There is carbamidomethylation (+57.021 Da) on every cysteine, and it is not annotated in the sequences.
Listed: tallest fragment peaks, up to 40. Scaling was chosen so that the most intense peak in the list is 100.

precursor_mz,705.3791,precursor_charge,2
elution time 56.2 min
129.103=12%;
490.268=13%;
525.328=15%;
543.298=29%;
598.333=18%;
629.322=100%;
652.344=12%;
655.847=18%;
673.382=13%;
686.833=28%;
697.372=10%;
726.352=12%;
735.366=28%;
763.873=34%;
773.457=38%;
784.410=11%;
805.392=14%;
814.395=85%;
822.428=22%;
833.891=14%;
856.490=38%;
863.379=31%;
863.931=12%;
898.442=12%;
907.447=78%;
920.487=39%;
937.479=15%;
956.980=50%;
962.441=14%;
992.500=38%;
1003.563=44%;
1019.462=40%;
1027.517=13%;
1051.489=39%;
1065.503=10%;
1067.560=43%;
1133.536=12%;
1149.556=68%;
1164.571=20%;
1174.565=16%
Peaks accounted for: {"773.457": "y8", "920.487": "y9", "1067.560": "y10", "598.333": "y11^2+", "655.847": "y12^2+", "490.268": "b4", "1051.489": "b10", "1164.571": "b11", "129.103": "y1-H2O", "856.490": "y9-CH4SO", "1003.563": "y10-CH4SO", "962.441": "b9-H2O", "673.382": "precursor-CH4SO^2+"}
Potential peptides:
1. VDKFM(ox)SGAQALVK (99%)
Modifications: oxidation on M5
Chemical formula: C62H104N16O19S
Mass error: +3.7 ppm
Protein match: Putative histamine-releasing factor (BN1205_000680, B9PRK3)
Protein positions: 110-122
Organism: Toxoplasma gondii
Residues the ladder does not order: S6-A10, V12-K13

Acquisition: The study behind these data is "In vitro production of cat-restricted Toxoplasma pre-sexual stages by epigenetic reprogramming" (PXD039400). Species listed for the study: Homo sapiens and Toxoplasma gondii RH. Experimental condition: strain: RH AP2XII-1 mAID / AP2XI-2 mAID; material: infected human foreskin fibroblast cells; genotype: AP2XII-1 and AP2XI-2 conditional double knockdown (auxin-inducible degron); treatment: indole-3-acetic acid (AP2 depletion); time: 48 h; medium: DMEM with 10% fetal bovine serum. Digestion of the proteins employed trypsin. What were the spectra measured on? Q Exactive HF.